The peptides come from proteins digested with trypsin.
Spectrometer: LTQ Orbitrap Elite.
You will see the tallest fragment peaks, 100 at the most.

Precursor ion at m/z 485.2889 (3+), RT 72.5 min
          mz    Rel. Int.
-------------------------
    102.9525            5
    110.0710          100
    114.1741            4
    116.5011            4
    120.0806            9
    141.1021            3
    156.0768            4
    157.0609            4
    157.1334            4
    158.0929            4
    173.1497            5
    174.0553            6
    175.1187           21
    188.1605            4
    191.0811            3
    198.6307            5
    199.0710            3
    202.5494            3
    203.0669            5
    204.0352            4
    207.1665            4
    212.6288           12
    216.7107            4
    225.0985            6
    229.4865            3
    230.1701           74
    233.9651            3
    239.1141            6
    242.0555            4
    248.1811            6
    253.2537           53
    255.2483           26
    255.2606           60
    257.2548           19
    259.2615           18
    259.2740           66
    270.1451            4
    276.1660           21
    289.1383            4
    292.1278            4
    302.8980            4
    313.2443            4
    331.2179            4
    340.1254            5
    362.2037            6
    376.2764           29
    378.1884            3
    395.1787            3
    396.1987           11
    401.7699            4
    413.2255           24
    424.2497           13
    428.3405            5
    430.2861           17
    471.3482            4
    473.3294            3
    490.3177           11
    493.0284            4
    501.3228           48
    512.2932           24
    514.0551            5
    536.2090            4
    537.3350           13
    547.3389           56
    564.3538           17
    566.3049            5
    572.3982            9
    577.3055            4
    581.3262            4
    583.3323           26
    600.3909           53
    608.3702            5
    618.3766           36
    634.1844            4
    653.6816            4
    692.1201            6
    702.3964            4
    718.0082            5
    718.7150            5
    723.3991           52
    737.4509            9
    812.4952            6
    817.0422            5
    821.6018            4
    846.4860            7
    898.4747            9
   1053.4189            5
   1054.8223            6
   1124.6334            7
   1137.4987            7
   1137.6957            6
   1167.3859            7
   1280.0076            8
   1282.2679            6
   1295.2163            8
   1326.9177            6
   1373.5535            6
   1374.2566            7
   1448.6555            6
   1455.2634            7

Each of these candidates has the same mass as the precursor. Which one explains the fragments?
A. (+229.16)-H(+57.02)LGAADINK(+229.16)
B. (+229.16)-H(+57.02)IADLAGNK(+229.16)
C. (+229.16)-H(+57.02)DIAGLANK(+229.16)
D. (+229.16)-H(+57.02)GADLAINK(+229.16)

(+229.16)-H(+57.02)IADLAGNK(+229.16), labeled B.

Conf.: high, 90%
Assigned peaks:
  110.07 Imm-H
  212.63 b1++
  230.17 intact tag
  362.20 b4++
  376.28 y1
  424.25 b1
  490.32 y2
  537.34 b2
  547.34 y3
  608.37 b3
  618.38 y4
  723.40 b4
  846.49 y6